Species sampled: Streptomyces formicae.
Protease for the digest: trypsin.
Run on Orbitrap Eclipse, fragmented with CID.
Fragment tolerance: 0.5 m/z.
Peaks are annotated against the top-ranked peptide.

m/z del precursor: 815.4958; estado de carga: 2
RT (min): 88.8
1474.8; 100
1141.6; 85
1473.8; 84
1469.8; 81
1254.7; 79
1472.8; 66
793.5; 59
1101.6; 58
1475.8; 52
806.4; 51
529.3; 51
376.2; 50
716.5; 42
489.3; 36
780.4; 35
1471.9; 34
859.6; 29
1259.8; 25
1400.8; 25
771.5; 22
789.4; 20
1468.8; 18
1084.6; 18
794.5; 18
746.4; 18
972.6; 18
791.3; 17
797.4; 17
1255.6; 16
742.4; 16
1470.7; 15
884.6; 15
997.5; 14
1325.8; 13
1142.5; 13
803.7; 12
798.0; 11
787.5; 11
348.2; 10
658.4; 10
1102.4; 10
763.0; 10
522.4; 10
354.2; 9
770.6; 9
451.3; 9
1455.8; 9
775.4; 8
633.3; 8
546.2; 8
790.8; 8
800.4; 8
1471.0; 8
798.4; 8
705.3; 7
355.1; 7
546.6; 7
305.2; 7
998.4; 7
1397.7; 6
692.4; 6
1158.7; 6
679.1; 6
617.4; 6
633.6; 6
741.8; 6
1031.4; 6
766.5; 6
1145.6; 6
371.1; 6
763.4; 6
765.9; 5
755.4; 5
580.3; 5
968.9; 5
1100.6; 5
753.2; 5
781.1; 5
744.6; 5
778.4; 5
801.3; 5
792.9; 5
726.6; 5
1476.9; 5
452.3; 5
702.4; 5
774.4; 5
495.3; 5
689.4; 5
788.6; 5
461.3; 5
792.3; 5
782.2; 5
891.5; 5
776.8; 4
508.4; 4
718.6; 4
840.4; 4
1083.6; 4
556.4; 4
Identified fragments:
1141.6,y11
1254.7,y12
1101.6,b8
806.4,parent-18^2
529.3,y5
376.2,b1
489.3,b2
859.6,b6
1259.8,b10
771.5,y7
1084.6,y10
746.4,b5
972.6,b7
1255.6,y12 iso1
884.6,y8
997.5,y9
1142.5,y11 iso1
348.2,a1
658.4,y6
354.2,y3-17
1455.8,b12
633.3,b4
546.2,b3
998.4,y9 iso1
1158.7,b9
371.1,y3
461.3,a2
Peptide matches:
- [TMTpro]-AIGSLLLEGTPVR (prob. 0.99)
Mods: a TMTpro tag on the N-terminus | Matched intensity: 39% | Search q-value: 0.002 | Protein: Multifunctional 2-oxoglutarate metabolism enzyme (KY5_5413c, A0A291QFE9) | Position in protein: 922-934 | Species: Streptomyces formicae | Termini: one end was not made by the enzyme | Residues the ladder does not order: P11-V12